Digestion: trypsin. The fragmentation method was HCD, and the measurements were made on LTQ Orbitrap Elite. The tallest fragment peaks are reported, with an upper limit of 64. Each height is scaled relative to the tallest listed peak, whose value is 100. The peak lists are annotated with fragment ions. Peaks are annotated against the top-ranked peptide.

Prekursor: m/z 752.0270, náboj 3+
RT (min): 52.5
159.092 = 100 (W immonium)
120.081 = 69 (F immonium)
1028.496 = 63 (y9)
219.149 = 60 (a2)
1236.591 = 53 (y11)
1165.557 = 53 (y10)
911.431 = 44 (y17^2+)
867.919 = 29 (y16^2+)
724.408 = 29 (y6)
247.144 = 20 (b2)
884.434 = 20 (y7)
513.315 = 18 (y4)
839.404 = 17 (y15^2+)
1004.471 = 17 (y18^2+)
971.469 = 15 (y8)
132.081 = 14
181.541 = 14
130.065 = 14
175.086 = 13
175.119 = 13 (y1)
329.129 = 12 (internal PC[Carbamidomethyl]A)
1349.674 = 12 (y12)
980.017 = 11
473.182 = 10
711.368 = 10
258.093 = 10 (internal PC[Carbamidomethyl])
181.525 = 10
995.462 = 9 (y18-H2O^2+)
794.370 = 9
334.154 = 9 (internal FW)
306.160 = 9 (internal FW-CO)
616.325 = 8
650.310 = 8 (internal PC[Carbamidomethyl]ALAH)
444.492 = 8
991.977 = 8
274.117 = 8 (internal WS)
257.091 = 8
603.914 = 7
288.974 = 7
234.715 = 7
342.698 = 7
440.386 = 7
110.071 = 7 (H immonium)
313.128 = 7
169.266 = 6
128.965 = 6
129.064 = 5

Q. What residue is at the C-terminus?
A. Residue: arginine (R).

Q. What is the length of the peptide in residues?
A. The peptide is 20 residues long.

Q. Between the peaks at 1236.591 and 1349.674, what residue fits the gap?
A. Difference 113.083, in line with leucine or isoleucine (L/I) (residue mass 113.084).

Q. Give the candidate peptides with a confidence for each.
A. VFWSGPC[Carbamidomethyl]ALAHGSC[Carbamidomethyl]PNPIQR
Assignment confidence: firm, 99%

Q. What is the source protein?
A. Interferon regulatory factor 5 (Irf5, P56477), residues 343 to 362.

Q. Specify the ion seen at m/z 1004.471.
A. The ion at m/z 1004.471 is y18^2+, corresponding to the last 18 residues (WSGPCALAHGSCPNPIQR), charge 2+.